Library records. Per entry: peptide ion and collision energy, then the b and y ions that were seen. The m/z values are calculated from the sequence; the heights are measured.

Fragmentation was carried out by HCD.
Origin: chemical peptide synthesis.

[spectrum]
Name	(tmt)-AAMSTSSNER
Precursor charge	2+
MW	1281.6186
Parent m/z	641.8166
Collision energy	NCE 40
No.	Mass	abundance	assignment
1	175.119	100	y(1)+
2	301.207	59	b(1)+
3	304.162	13	y(2)+
4	372.244	55	b(2)+
5	418.204	5	y(3)+
6	503.285	47	b(3)+
7	505.237	9	y(4)+
8	590.317	35	b(4)+
9	592.269	11	y(5)+
10	691.365	30	b(5)+
11	693.316	9	y(6)+
12	778.397	20	b(6)+
13	780.348	24	y(7)+
14	865.429	12	b(7)+
15	911.389	20	y(8)+
16	979.472	11	b(8)+
17	982.426	35	y(9)+

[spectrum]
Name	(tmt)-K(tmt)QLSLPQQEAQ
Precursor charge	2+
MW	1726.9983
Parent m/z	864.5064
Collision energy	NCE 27
No.	Mass	abundance	assignment
1	147.076	9	y(1)+
2	218.114	7	y(2)+
3	347.156	2	y(3)+
4	475.215	8	y(4)+
5	514.847	20	b(5)++
6	563.373	4	b(6)++
7	587.428	7	b(1)+
8	627.403	16	b(7)++
9	691.432	39	b(8)++
10	700.326	55	y(6)+
11	715.487	5	b(2)+
12	755.953	100	b(9)++
13	791.472	91	b(10)++
14	813.410	5	y(7)+
15	828.571	10	b(3)+
16	900.442	1	y(8)+
17	915.603	16	b(4)+
18	1028.687	51	b(5)+
19	1253.798	6	b(7)+
20	1381.857	2	b(8)+
21	1581.937	1	b(10)+

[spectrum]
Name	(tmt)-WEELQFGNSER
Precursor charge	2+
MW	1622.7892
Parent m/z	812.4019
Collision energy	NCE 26
No.	Mass	abundance	assignment
1	175.119	100	y(1)+
2	304.162	7	y(2)+
3	391.194	9	y(3)+
4	416.250	67	b(1)+
5	505.237	6	y(4)+
6	545.292	76	b(2)+
7	562.258	27	y(5)+
8	674.335	82	b(3)+
9	709.326	35	y(6)+
10	787.419	53	b(4)+
11	837.385	34	y(7)+
12	915.477	84	b(5)+
13	950.469	72	y(8)+
14	1062.546	45	b(6)+
15	1079.512	78	y(9)+
16	1119.567	26	b(7)+
17	1208.554	76	y(10)+
18	1320.642	15	b(9)+
19	1449.685	71	b(10)+

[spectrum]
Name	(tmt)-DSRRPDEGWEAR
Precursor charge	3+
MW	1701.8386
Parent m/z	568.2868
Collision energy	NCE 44
No.	Mass	abundance	assignment
1	175.119	85	y(1)+
2	246.156	100	y(2)+
3	294.669	4	b(3)++
4	345.197	45	b(1)+
5	372.719	5	b(4)++
6	375.199	9	y(3)+
7	421.246	7	b(5)++
8	432.229	6	b(2)+
9	478.759	16	b(6)++
10	558.265	5	y(9)++
11	561.278	5	y(4)+
12	571.791	5	b(8)++
13	588.330	5	b(3)+
14	618.299	25	y(5)+
15	664.831	6	b(9)++
16	679.832	4	y(11)++
17	747.342	35	y(6)+
18	764.871	3	b(11)++
19	862.369	5	y(7)+
20	959.422	21	y(8)+

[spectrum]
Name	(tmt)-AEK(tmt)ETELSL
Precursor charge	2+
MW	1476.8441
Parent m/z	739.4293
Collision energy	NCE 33
No.	Mass	abundance	assignment
1	132.102	1	y(1)+
2	219.134	6	y(2)+
3	301.207	6	b(1)+
4	332.218	1	y(3)+
5	430.250	7	b(2)+
6	458.779	17	b(4)++
7	509.303	13	b(5)++
8	573.824	100	b(6)++
9	630.366	75	b(7)++
10	673.882	52	b(8)++
11	916.550	1	b(4)+
12	1048.609	3	y(7)+
13	1146.641	3	b(6)+
14	1177.651	3	y(8)+
15	1259.725	1	b(7)+

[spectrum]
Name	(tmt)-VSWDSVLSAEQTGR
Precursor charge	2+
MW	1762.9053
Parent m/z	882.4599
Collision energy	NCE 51
No.	Mass	abundance	assignment
1	175.119	66	y(1)+
2	232.140	25	y(2)+
3	329.239	94	b(1)+
4	333.188	14	y(3)+
5	416.271	57	b(2)+
6	461.247	15	y(4)+
7	590.289	4	y(5)+
8	602.350	13	b(3)+
9	661.326	4	y(6)+
10	717.377	100	b(4)+
11	748.358	4	y(7)+
12	804.409	45	b(5)+
13	861.442	1	y(8)+
14	903.477	9	b(6)+
15	1016.561	2	b(7)+
16	1047.543	3	y(10)+

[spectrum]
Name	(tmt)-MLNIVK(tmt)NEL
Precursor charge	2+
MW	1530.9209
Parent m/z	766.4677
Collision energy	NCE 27
No.	Mass	abundance	assignment
1	361.211	46	b(1)+
2	474.295	34	b(2)+
3	579.378	32	b(6)++
4	588.338	19	b(3)+
5	636.399	28	b(7)++
6	700.920	100	b(8)++
7	701.422	95	b(4)+
8	732.445	29	y(4)+
9	800.490	22	b(5)+
10	831.514	24	y(5)+
11	944.598	9	y(6)+
12	1058.641	19	y(7)+
13	1171.725	18	y(8)+

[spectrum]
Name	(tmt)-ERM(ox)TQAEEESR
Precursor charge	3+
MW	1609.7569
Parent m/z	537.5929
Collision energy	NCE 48
No.	Mass	abundance	assignment
1	175.119	47	y(1)+
2	258.161	26	b(2)++
3	262.151	100	y(2)+
4	359.213	29	b(1)+
5	391.194	24	y(3)+
6	481.750	3	b(6)++
7	515.314	3	b(2)+
8	520.236	27	y(4)+
9	649.279	25	y(5)+
10	720.316	32	y(6)+
11	848.374	20	y(7)+
12	949.422	11	y(8)+

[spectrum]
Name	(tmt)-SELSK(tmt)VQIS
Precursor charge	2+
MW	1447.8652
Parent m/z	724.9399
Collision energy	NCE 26
No.	Mass	abundance	assignment
1	317.202	3	b(1)+
2	347.193	1	y(3)+
3	446.245	8	b(2)+
4	502.313	10	b(5)++
5	551.847	21	b(6)++
6	559.329	5	b(3)+
7	615.877	69	b(7)++
8	646.361	4	b(4)+
9	672.419	100	b(8)++
10	803.519	3	y(5)+
11	890.551	6	y(6)+
12	1003.635	9	y(7)+
13	1132.677	5	y(8)+

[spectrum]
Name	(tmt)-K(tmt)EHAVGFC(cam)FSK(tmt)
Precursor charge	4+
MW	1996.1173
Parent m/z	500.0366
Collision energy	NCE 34
No.	Mass	abundance	assignment
1	232.158	3	y(2)++
2	285.181	4	b(3)+++
3	305.692	2	y(3)++
4	308.860	7	b(4)+++
5	341.883	6	b(5)+++
6	358.739	3	b(2)++
7	360.890	18	b(6)+++
8	376.276	34	y(1)+
9	385.707	3	y(4)++
10	409.913	3	b(7)+++
11	427.268	28	b(3)++
12	462.787	44	b(4)++
13	463.308	100	y(2)+
14	512.321	30	b(5)++
15	540.832	87	b(6)++
16	610.376	48	y(3)+
17	614.366	65	b(7)++
18	694.381	18	b(8)++
19	716.471	1	b(2)+
20	770.407	8	y(4)+